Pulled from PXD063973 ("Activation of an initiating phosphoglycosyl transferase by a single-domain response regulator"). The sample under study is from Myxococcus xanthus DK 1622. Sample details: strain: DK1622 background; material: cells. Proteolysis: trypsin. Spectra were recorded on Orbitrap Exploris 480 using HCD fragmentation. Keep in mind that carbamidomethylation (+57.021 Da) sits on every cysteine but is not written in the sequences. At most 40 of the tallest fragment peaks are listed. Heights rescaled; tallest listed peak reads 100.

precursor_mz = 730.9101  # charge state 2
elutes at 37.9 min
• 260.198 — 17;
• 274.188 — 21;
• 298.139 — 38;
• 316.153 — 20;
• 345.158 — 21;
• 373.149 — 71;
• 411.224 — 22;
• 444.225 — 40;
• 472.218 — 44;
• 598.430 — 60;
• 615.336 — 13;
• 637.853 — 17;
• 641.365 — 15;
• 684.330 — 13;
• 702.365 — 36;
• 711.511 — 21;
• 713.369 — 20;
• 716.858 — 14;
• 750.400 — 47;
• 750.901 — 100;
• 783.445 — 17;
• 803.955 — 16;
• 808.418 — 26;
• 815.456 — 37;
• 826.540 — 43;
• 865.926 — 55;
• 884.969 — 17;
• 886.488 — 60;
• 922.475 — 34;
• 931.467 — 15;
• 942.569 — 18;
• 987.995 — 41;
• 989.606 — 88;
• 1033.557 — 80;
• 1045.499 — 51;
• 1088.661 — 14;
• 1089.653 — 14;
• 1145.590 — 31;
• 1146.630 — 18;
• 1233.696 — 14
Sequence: (-17.03)-QNFVYDIPKLLK
Estimated confidence: 99%
Modified residues: cyclisation to pyroglutamate on the N-terminus | Precursor mass error: -1.3 ppm | Explained intensity: 31% | Bonds covered: 6 of 11 | From protein: NADH-quinone oxidoreductase subunit I (nuoI, Q1D8T0) | Organism: Myxococcus xanthus | Residues the ladder does not order: Q1-F3, P8-L10, L11-K12
Matched peaks: 260.198: y(2), 345.158: a(3), 373.149: b(3), 444.225: a(4), 472.218: b(4), 598.430: y(5), 711.511: y(6), 826.540: y(7), 989.606: y(8), 1088.661: y(9)